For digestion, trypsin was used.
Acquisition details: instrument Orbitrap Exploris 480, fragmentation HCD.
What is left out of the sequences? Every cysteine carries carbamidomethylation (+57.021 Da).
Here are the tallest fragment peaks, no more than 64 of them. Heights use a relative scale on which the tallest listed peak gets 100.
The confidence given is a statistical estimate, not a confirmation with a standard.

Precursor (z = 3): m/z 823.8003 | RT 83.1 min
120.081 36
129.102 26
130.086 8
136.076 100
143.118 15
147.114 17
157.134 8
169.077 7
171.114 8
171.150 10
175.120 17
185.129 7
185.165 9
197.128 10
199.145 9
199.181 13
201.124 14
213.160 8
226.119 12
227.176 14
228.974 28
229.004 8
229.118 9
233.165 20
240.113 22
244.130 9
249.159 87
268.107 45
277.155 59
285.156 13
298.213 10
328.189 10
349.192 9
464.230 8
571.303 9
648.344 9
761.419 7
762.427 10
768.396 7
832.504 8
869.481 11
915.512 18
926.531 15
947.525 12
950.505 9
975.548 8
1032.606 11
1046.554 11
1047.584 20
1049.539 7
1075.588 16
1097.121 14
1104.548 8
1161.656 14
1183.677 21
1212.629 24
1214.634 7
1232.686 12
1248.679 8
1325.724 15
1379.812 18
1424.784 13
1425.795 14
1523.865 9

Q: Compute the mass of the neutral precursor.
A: 2468.379 Da, i.e. (m/z − 1.00728) × 3.

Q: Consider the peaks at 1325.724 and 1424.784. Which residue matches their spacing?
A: Observed 99.060, residue mass 99.068, matched to valine (V).

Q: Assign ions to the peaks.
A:
147.11	y1 +K
349.19	y3 +AM
648.34	y6 +GLE
761.42	y7 +I
947.53	y9 +SV
1075.59	y10 +Q
1212.63	y11 +H
1325.72	y12 +L
1424.78	y13 +V
1523.87	y14 +V
762.43	y14++
869.48	y16++ +DV
975.55	y18++ +VL
1047.58	y20++ +GS
1097.12	y21++ +V
277.16	b2 +YL
129.10	y1-H2O
130.09	y1-NH3
249.16	a2
143.12	int IG-CO
171.11	int IG
171.15	int VV-CO
185.17	int LV-CO
199.15	int VV
201.12	int LD-CO
213.16	int LV
226.12	int VGS-H2O
229.12	int LD
244.13	int VGS
298.21	int VVV
328.19	int VLD
136.08	immonium Y
1425.80	y13 iso1

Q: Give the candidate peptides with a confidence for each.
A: YLVGSVLDVVVLHQSVIGLEAMK
Posterior probability: 99%

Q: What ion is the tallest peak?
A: The ion at m/z 136.076 is immonium Y, corresponding to the immonium ion of tyrosine.